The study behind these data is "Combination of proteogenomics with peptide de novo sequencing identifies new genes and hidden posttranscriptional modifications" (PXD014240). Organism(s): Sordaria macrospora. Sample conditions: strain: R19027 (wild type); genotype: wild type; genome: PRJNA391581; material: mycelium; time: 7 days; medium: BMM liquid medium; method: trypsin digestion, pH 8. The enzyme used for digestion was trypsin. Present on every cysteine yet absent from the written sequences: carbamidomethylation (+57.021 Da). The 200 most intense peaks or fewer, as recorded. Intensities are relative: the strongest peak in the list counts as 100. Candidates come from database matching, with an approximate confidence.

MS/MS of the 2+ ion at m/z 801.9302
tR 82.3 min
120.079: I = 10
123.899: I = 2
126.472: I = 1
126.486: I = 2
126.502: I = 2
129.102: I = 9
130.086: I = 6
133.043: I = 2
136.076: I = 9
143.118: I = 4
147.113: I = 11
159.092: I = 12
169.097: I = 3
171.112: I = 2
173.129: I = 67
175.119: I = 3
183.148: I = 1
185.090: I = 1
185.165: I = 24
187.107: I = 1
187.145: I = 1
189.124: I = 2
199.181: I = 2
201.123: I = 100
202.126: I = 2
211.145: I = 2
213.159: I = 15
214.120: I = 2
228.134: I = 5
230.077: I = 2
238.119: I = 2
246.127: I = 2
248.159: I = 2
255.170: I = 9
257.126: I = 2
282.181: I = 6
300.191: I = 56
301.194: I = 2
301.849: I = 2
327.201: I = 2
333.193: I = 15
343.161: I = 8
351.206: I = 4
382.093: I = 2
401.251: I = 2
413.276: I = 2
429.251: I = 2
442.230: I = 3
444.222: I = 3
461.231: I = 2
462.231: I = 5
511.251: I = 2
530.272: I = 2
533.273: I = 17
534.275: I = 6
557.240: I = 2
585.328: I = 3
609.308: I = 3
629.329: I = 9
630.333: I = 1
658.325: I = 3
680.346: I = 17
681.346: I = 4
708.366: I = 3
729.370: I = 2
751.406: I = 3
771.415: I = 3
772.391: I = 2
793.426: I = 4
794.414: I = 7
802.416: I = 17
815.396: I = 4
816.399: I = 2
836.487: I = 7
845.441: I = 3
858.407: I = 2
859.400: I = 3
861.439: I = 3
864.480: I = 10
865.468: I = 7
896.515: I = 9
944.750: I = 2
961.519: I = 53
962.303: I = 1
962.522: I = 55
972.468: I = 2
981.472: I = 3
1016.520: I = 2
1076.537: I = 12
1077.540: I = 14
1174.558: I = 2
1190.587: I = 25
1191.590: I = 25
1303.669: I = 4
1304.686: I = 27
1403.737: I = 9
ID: SIVLNDPALFAEWK
Estimated probability: 99%
Alternative assignments: nothing close
Formula: C76H115N17O21
Monoisotopic mass: 1601.8453 Da
Matched intensity: 74%
Bond coverage: 11 of 13
Protein match: Aspartate aminotransferase (SMACR_01203, A0A8S8ZXZ0)
Protein positions: 376-389
Taxon: Sordaria macrospora
Peptide ends: one end was not made by the enzyme
Annotated peaks: 201.123 b(2), 173.129 a(2), 300.191 b(3), 962.522 y(8) M+1, 961.519 y(8), 1191.590 y(10) M+1, 1190.587 y(10), 185.165 internal IV-CO, 533.273 y(4), 680.346 y(5), 213.159 internal IV, 333.193 y(2), 1077.540 y(9) M+1, 1076.537 y(9), 159.092 immonium W, 147.113 y(1), 120.079 immonium F, 629.329 internal PALFAE, 129.102 y(1)-H2O, 343.161 internal LND, 130.086 y(1)-NH3, 534.275 y(4) M+1, 282.181 b(3)-H2O, 228.134 internal LN, 462.231 y(3), 681.346 y(5) M+1, 1303.669 y(11), 793.426 y(6), 442.230 internal VLND, 444.222 y(3)-H2O, 169.097 internal PA, 301.194 b(3) M+1, 413.276 b(4), 429.251 internal PALF, 230.077 internal ND, 202.126 b(2) M+1, 327.201 internal VLN, 630.333 internal PALFAE M+1